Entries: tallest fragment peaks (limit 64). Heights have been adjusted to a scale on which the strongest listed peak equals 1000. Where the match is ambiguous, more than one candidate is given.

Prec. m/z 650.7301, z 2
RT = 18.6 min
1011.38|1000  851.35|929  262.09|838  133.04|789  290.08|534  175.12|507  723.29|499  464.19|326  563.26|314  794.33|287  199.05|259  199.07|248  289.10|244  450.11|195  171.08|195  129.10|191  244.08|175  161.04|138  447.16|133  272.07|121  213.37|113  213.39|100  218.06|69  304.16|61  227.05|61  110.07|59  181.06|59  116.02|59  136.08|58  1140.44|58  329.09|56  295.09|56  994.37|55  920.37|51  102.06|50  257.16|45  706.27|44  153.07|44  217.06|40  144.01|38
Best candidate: C[Carbamidomethyl]EC[Carbamidomethyl]GAC[Carbamidomethyl]VC[Carbamidomethyl]ER
Chance of being right: 0.99
Theoretical neutral mass: 1299.4464 Da
Precursor error: -0.6 ppm
Share of listed intensity explained: 78%
Cleavages seen: 9 of 9
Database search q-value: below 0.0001
Source protein: Integrin beta (DPMN_058426, A0A9D4HFH2)
Observed mass: 1299.446 Da
Order taken from the database: none
Interpreted peaks:
1011.38|1000[y8+]  851.35|929[y7+]  262.09|838[a2+]  133.04|789[a1+]  290.08|534[b2+]  175.12|507[y1+]  723.29|499[y5+]  464.19|326[y3+]  563.26|314[y4+]  794.33|287[y6+]  199.05|259[?]  199.07|248[?]  289.10|244[int C[Carbamidomethyl]GA]  450.11|195[b3+]  171.08|195[?]  129.10|191[?]  244.08|175[?]  161.04|138[?]  447.16|133[y3-NH3+]  272.07|121[b2-H2O+]  213.37|113[?]  213.39|100[?]  218.06|69[int C[Carbamidomethyl]G]  304.16|61[y2+]  227.05|61[?]  110.07|59[?]  181.06|59[?]  116.02|59[?]  136.08|58[?]  1140.44|58[y9+]  329.09|56[?]  295.09|56[?]  994.37|55[y8-NH3+]  920.37|51[?]  102.06|50[E immonium]  257.16|45[?]  706.27|44[y5-NH3+]  153.07|44[?]  217.06|40[?]  144.01|38[?]

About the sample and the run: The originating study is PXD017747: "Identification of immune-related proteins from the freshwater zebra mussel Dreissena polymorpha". The analysed material came from Dreissena polymorpha. enzyme=trypsin. For these measurements the instrument was Q Exactive HF.